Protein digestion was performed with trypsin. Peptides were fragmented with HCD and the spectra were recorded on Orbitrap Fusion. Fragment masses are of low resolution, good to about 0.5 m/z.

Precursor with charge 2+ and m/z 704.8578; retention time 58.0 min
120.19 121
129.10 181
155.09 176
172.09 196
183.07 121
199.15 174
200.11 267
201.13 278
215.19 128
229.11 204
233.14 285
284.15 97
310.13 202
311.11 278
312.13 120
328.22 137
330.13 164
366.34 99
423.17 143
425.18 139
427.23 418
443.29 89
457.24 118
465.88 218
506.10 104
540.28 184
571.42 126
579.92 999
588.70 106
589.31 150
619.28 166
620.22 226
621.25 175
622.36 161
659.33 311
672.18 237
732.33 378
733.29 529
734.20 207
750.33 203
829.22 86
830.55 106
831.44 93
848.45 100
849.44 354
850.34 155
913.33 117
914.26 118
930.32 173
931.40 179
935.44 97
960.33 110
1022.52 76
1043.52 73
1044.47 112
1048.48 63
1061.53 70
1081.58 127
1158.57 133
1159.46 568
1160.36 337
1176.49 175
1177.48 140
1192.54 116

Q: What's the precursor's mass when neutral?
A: The m/z less the proton mass (1.00728), all multiplied by 2, is 1407.701 Da.

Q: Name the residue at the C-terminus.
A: Threonine (T)

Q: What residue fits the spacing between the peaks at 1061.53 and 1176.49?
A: The observed gap, 114.96, agrees with the residue mass of aspartate (D), 115.03.

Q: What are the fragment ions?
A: [(120.19, "y1"), (172.09, "a2"), (183.07, "b2-NH3"), (200.11, "b2"), (233.14, "y2"), (310.13, "b3-H2O"), (311.11, "b3-NH3"), (328.22, "b3"), (330.13, "y3-H2O"), (425.18, "b4-H2O"), (443.29, "b4 or y4-H2O"), (579.92, "b11-H2O 2+"), (619.28, "b6-H2O"), (620.22, "b6-NH3"), (659.33, "y6"), (732.33, "b7-H2O"), (733.29, "b7-NH3"), (734.20, "b7-NH3 iso1"), (750.33, "b7"), (931.40, "b9-NH3"), (1043.52, "b10-H2O"), (1044.47, "b10-NH3"), (1061.53, "b10"), (1081.58, "y10"), (1158.57, "b11-H2O"), (1159.46, "b11-NH3"), (1160.36, "b11-NH3 iso1"), (1176.49, "b11"), (1177.48, "b11 iso1"), (1192.54, "y11-NH3")]

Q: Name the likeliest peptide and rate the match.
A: {"QAQDGHLPTLDLT": "99%"}

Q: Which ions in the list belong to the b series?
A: b2, b3, b7, b10 and b11.

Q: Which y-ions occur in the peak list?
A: y1, y2, y6 and y10.

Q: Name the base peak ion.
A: The peak at m/z 579.92 is assigned to b11-H2O 2+, which represents the first 11 residues (QAQDGHLPTLD), charge 2+ after loss of water.

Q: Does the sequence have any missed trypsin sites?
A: Zero missed sites.